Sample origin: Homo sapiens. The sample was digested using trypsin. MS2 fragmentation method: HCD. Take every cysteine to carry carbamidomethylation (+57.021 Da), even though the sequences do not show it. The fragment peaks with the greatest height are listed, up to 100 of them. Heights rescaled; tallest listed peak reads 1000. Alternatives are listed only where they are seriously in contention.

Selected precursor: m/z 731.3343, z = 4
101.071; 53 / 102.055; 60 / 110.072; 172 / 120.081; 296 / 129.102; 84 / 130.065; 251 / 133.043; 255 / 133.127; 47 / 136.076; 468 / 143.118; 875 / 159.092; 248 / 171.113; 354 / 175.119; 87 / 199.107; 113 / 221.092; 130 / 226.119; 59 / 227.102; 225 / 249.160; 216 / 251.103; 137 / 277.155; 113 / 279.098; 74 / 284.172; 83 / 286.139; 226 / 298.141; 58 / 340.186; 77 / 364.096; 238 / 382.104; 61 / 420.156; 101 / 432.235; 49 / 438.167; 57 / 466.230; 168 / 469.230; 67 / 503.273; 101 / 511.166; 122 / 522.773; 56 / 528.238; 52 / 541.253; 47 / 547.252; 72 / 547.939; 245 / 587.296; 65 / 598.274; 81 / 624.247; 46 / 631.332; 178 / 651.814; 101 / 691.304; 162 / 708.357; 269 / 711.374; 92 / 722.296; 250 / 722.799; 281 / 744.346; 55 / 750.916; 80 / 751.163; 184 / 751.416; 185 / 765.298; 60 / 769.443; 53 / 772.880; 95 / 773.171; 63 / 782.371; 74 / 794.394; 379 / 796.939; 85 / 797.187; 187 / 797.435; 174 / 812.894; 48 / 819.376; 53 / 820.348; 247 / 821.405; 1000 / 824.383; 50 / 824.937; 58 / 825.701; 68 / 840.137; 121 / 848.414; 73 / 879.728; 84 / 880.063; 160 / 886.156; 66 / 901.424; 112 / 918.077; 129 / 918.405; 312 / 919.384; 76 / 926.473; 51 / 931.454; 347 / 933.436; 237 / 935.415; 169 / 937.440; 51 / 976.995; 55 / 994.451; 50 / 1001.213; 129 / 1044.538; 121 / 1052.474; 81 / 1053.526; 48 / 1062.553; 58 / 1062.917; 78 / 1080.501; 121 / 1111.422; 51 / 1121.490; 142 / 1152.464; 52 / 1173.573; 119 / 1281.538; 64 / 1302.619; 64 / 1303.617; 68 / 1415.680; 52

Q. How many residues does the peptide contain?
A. The peptide has 23 residues.

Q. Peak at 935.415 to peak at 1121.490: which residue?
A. A difference of 186.075 is observed; it matches tryptophan (W), residue mass 186.079.

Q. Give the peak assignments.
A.
mz,ion
175.119,y1
432.235,y3
503.273,y4
631.332,y5
794.394,y6
931.454,y7
466.230,y7^2
1044.538,y8
522.773,y8^2
1173.573,y9
587.296,y9^2
1302.619,y10
651.814,y10^2
708.357,y11^2
772.880,y12^2
821.405,y13^2
547.939,y13^3
901.424,y14^2
994.451,y15^2
744.346,y17^3
782.371,y18^3
879.728,y20^3
918.077,y21^3
171.113,b2
286.139,b3
935.415,b8
1121.490,b9
812.894,y13-NH3^2
143.118,a2
199.107,internal PE-CO
227.102,internal PE
251.103,internal DY-CO
279.098,internal DY
340.186,internal PEL
469.230,internal PELE
598.274,internal PELEE
101.071,Imm-Q
102.055,Imm-E
110.072,Imm-H
133.043,Imm-C(cam)
136.076,Imm-Y
159.092,Imm-W
880.063,y20^3 isotope
918.405,y21^3 isotope
1303.617,y10 isotope

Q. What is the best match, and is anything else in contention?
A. GLDYENKDWCPELEELHYQAAWR
How sure: 99%

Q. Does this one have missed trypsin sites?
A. The count is 1, after K7.

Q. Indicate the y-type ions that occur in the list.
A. y1, y3, y4, y5, y6, y7, y8, y9, y10, y11, y12, y13, y14, y15, y17, y18, y20 and y21.